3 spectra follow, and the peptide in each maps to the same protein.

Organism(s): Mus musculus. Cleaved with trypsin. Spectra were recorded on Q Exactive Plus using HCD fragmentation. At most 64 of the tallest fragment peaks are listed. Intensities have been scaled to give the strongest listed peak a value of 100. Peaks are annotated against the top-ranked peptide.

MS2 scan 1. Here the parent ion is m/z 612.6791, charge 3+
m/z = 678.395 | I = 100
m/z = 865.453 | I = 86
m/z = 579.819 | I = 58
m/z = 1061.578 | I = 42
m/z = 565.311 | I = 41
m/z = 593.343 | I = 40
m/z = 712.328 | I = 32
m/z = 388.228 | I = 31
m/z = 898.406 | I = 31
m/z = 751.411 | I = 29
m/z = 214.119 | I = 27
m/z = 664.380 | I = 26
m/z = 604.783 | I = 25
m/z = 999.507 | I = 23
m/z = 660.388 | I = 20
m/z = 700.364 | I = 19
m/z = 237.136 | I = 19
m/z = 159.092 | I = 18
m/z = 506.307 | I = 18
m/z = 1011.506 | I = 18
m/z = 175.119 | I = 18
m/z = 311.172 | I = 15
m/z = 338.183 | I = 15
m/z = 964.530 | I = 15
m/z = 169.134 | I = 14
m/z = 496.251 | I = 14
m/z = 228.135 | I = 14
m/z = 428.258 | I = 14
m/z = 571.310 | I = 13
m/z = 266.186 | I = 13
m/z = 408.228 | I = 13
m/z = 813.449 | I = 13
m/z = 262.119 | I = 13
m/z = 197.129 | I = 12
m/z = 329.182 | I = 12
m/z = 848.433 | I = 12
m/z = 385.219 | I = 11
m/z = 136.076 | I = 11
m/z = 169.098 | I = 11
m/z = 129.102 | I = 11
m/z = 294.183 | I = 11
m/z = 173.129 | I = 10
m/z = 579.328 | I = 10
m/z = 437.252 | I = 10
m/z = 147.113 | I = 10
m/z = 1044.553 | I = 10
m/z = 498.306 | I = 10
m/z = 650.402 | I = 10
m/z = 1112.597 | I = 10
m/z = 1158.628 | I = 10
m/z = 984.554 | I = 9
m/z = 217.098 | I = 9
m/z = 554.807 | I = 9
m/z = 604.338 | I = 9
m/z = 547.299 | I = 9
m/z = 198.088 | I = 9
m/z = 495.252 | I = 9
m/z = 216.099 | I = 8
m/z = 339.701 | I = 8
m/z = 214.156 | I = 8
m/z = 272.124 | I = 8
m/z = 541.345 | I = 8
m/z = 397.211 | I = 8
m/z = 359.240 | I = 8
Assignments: 169.134 internal-PV-CO | 175.119 y1 | 197.129 internal-PV | 228.135 internal-VQ | 237.136 b2 | 294.183 internal-PPV | 311.172 internal-PVN | 329.182 internal-TVQ | 338.183 b3 | 339.701 b6²⁺ | 359.240 y3 | 388.228 b7²⁺ | 408.228 internal-PPVN | 437.252 b4 | 506.307 y4 | 547.299 b5-H2O | 565.311 b5 | 571.310 y11-NH3²⁺ | 579.819 y11²⁺ | 593.343 y5 | 650.402 a6 | 660.388 b6-H2O | 664.380 y6 | 678.395 b6 | 751.411 y7 | 848.433 y8-NH3 | 865.453 y8 | 964.530 y9 | 1044.553 y10-NH3 | 1061.578 y10 | 1158.628 y11
Putative peptide: VHTVQLPPVNSASFALR
Match confidence: secure, 99%
Other candidates: n/a
Probably co-isolated: VNLEAAELGEISDIHTK [z=3] - 147.113 y1 | 214.119 b2 | 385.219 y3 | 498.306 y4 | 700.364 y6 | 813.449 y7 | 999.507 y9 | 1112.597 y10

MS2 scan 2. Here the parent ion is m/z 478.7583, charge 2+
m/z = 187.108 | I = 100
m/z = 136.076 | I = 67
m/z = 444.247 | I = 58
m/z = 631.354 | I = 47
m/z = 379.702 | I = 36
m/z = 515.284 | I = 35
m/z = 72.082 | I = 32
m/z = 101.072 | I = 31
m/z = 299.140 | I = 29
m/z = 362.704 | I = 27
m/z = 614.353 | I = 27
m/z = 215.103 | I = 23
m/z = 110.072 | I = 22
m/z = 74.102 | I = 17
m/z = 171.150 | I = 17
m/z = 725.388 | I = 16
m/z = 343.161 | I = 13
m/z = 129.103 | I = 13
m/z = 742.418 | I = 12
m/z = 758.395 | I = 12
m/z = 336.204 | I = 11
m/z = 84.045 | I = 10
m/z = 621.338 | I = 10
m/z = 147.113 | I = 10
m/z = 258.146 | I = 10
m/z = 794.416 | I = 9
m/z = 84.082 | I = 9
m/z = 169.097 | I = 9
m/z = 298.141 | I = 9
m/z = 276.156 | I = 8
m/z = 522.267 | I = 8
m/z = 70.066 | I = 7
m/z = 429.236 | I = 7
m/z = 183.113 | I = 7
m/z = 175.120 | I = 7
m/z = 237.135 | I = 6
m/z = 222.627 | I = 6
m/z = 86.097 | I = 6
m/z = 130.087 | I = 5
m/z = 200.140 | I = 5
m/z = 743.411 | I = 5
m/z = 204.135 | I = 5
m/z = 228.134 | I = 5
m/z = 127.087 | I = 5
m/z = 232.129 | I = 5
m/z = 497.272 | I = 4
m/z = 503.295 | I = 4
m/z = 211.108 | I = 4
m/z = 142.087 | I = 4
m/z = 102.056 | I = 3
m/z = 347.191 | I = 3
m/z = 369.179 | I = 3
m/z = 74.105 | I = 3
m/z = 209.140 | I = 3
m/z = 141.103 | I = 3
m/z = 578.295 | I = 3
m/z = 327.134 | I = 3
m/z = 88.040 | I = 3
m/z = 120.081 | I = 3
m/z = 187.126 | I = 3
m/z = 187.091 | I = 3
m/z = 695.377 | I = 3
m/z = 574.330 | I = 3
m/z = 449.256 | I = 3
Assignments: 70.066 imm. P | 72.082 imm. V | 84.045 imm. E-H2O | 84.082 imm. K-NH3 | 88.040 a1 | 101.072 imm. Q | 102.056 imm. E | 129.103 y1-H2O | 130.087 y1-NH3 | 141.103 internal-AP-CO | 147.113 y1 | 169.097 internal-AP | 187.108 a2 | 200.140 internal-VQ-CO | 215.103 b2 | 222.627 y4²⁺ | 228.134 internal-VQ | 258.146 y5²⁺ | 276.156 y2 | 298.141 internal-PAE | 343.161 b3 | 347.191 y3 | 362.704 y7-H2O²⁺ | 369.179 internal-APAE | 444.247 y4 | 497.272 y5-H2O | 515.284 y5 | 614.353 y6 | 725.388 y7-NH3 | 742.418 y7
Putative peptide: DVQVAPAEK
Match confidence: secure, 99%
Other candidates: n/a
Probably co-isolated: YYGAQTVR [z=2] - 175.120 y1 | 327.134 b2 | 503.295 y4 | 574.330 y5 | 631.354 y6 | 794.416 y7

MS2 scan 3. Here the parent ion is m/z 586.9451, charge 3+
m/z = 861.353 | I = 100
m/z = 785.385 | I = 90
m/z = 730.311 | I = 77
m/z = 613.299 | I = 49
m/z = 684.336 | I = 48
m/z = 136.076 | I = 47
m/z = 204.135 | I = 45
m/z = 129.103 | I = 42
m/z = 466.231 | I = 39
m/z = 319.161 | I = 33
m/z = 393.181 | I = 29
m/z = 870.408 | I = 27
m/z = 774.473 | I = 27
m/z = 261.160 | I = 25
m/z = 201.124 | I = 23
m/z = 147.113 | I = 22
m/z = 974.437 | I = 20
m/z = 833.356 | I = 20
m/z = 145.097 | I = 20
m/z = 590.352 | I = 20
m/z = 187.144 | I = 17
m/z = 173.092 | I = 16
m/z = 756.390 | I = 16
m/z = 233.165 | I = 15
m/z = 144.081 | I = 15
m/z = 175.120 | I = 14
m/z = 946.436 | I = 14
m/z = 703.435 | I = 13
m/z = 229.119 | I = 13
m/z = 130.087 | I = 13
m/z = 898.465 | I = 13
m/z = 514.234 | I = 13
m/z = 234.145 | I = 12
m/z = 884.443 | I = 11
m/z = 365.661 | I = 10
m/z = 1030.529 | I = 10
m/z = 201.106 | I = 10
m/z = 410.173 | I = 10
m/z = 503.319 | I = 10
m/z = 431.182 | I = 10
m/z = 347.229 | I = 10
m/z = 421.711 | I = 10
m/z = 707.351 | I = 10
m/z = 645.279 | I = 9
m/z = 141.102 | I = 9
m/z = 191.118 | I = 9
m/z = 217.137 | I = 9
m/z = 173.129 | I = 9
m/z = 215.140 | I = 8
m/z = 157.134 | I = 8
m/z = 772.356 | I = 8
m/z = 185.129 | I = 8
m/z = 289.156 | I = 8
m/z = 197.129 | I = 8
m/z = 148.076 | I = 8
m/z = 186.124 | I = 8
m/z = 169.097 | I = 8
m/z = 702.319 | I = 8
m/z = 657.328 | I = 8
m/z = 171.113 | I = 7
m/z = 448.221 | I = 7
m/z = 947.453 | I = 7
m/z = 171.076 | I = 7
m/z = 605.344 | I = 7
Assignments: 129.103 y1-H2O | 130.087 y1-NH3 | 145.097 internal-TA-CO | 147.113 y1 | 173.092 internal-TA | 186.124 y2-H2O | 187.144 internal-IT-CO | 197.129 internal-IT-H2O | 204.135 y2 | 215.140 internal-IT | 319.161 y3 | 365.661 b7²⁺ | 410.173 internal-FFD | 431.182 b8²⁺ | 448.221 y4-H2O | 466.231 y4 | 613.299 y5 | 684.336 y6 | 702.319 a7 | 730.311 b7 | 785.385 y7 | 833.356 a8 | 861.353 b8 | 898.465 y8 | 974.437 b9
Putative peptide: TDNRGGEMITAFFDGK
Match confidence: secure, 99%
Other candidates: n/a

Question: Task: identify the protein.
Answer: Scm polycomb group protein like 2 (Scml2, B1AVB3).

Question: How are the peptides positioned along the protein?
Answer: DVQVAPAEK (348-356), TDNRGGEMITAFFDGK (795-810), VHTVQLPPVNSASFALR (811-827).

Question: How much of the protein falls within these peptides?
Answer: The peptides include 42 of the 969 residues of the protein (4%).